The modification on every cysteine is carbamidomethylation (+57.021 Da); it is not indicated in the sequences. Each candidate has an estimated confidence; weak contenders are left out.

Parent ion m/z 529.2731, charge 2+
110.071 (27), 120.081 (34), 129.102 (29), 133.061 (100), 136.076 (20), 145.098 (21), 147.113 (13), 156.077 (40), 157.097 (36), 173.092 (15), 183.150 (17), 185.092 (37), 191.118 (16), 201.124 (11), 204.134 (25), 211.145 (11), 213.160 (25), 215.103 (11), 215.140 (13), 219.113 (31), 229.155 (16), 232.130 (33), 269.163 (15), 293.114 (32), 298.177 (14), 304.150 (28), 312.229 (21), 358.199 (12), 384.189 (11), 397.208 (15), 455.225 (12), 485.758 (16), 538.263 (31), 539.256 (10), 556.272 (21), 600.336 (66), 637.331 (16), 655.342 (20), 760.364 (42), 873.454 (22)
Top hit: SPICPALDGK
ID confidence: 99%
Mods: only the fixed ones; Formula: C45H76N12O15S; Precursor error: +4.0 ppm; Explained intensity: 32%; Taxon: Danio rerio; Neutral mass: 1056.532 Da; Order taken from the database: P5-D8
Fragment annotation: 147.11 y1, 204.13 y2, 600.34 y6, 760.36 y7, 873.45 y8, 485.76 y9²⁺, 185.09 b2, 298.18 b3, 129.10 y1-H2O, 157.10 a2, 397.21 int PALD

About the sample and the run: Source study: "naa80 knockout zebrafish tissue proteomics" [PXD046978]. Sample from Danio rerio. The sample: material: gut; genotype: wild type. Cleaved with trypsin. The mass spectrometer used was Orbitrap Exploris 480, with HCD as the fragmentation method.